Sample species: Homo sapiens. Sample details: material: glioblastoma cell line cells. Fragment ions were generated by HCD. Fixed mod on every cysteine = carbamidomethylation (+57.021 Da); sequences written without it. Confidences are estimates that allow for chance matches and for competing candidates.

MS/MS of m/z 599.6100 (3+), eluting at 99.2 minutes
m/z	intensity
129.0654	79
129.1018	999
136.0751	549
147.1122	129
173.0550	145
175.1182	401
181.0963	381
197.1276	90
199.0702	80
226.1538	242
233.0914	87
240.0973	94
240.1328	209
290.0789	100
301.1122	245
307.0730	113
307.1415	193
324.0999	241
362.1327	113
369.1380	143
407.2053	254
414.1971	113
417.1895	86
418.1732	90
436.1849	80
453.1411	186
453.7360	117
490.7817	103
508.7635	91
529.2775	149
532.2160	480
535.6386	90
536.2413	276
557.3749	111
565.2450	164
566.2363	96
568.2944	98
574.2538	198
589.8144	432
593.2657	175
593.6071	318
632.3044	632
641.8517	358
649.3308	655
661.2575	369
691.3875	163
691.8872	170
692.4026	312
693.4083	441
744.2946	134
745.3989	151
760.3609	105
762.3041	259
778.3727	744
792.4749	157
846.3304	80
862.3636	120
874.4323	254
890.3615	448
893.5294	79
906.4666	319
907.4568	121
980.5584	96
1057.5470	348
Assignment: RMEDETQKELETMR with an M+1 precursor
Probability correct: 90%
Alternatives: n/a
Modified residues: none | Formula: C71H122N22O28S2 | Intensity explained: 40% | Bonds covered: 9 of 13 | Protein match: Phosphatidylinositol transfer protein beta isoform (PITPNB, P48739) | Species: Homo sapiens | Neutral mass: 1795.808 Da (M+1 peak) | Residues the ladder does not order: R1-E3, L10-E11, T12-M13
Assignments: y1 = 175.1182; y3 = 407.2053; b3 = 417.1895; y7^2 = 453.7360; y8-H2O^2 = 508.7635; b4 = 532.2160; b9-H2O^2 = 565.2450; y9^2 = 568.2944; b9^2 = 574.2538; precursor-NH3^3 = 593.6071; y5-NH3 = 632.3044; y5 = 649.3308; b5 = 661.2575; b6-H2O = 744.2946; y6-H2O = 760.3609; b6 = 762.3041; y6 = 778.3727; a7 = 862.3636; b7 = 890.3615; y7 = 906.4666